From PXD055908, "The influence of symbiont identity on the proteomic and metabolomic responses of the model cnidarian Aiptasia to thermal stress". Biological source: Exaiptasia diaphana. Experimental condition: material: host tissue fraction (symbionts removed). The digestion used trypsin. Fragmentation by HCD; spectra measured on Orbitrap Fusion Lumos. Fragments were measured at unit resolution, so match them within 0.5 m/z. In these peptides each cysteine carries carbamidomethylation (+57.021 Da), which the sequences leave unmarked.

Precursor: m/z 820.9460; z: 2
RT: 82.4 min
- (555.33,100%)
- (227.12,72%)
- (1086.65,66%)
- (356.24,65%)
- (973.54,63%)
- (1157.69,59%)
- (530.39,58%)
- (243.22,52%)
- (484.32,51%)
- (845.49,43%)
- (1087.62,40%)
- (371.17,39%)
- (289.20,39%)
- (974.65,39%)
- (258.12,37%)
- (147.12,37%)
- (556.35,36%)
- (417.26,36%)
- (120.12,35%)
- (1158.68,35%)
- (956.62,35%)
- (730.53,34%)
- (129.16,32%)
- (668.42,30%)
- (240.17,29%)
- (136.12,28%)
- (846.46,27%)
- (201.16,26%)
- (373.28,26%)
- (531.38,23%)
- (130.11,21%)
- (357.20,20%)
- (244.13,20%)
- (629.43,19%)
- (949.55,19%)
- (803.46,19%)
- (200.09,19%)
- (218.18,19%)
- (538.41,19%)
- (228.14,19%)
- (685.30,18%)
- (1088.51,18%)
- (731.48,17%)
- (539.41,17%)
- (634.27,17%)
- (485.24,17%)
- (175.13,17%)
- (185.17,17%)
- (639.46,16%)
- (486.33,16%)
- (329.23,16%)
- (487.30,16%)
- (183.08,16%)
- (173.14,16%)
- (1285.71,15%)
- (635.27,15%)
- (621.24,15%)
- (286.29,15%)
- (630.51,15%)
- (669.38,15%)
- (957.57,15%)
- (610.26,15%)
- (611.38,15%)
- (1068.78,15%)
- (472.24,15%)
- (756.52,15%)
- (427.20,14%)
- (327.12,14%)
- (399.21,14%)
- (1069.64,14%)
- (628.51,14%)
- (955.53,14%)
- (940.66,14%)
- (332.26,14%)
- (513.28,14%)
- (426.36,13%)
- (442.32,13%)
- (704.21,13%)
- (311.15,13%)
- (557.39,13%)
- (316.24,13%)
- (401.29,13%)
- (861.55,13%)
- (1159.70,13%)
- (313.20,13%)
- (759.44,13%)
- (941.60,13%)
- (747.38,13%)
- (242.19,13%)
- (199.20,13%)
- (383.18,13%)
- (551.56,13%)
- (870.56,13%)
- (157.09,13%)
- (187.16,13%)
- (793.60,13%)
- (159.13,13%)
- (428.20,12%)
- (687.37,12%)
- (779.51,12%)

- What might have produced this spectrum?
  [Acetyl]-ALEQALQDTVLQAAK (99%)

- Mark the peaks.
  b5 at 555.33, b2 at 227.12, y10 at 1086.65, b3 at 356.24, y9 at 973.54, y11 at 1157.69, y5 at 530.39, b4 at 484.32, y8 at 845.49, y10 iso1 at 1087.62, y3 at 289.20, y9 iso1 at 974.65, y1 at 147.12, b5 iso1 at 556.35, y4 at 417.26, y11 iso1 at 1158.68, y7 at 730.53, y1-H2O at 129.16, b6 at 668.42, y8 iso1 at 846.46, y2-NH3 at 201.16, y5 iso1 at 531.38, b3 iso1 at 357.20, y6 at 629.43, y2 at 218.18, y7 iso1 at 731.48, b4 iso1 at 485.24, y12 at 1285.71, b6 iso1 at 669.38, y9-H2O at 955.53, a2 at 199.20

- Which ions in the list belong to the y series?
  y1, y2, y3, y4, y5, y6, y7, y8, y9, y10, y11 and y12.

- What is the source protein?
  Thioredoxin domain-containing protein 9 (A0A913WY20), residues 2 to 16.